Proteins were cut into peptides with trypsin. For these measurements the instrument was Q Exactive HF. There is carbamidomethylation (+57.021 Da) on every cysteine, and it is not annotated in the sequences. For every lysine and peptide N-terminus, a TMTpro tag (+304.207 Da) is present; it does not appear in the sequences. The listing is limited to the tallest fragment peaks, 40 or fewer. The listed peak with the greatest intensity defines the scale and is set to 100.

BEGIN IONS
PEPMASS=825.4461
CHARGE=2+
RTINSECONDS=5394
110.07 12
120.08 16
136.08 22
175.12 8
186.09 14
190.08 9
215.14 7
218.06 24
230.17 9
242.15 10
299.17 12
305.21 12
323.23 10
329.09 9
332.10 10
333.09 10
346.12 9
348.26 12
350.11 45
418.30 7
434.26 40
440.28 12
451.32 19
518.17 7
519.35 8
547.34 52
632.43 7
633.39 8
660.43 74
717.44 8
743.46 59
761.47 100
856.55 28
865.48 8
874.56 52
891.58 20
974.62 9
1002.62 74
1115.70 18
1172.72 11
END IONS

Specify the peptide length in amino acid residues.
12 residues long.

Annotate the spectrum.
y2 190.08
y3 350.11
b1 434.26
b2 547.34
b3 660.43
b4 761.47
b5 874.56
b6 1002.62
b7 1115.70
b8 1172.72
y3-H2O 332.10
y3-NH3 333.09
y5-NH3 518.17
b4-H2O 743.46
b5-H2O 856.55
a2 519.35
a3 632.43
a6 974.62
int GQ 186.09
int IT 215.14
int CG 218.06
int LQ 242.15
int QLG 299.17
int GQC 346.12
intact tag 305.21

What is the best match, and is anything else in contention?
{"EIITLQLGQCGN": "almost certain, 99%"}

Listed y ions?
y2 and y3.

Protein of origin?
Tubulin gamma-1 chain (Tubg1, P83888), residues 4 to 15 (shared; other genes: 1).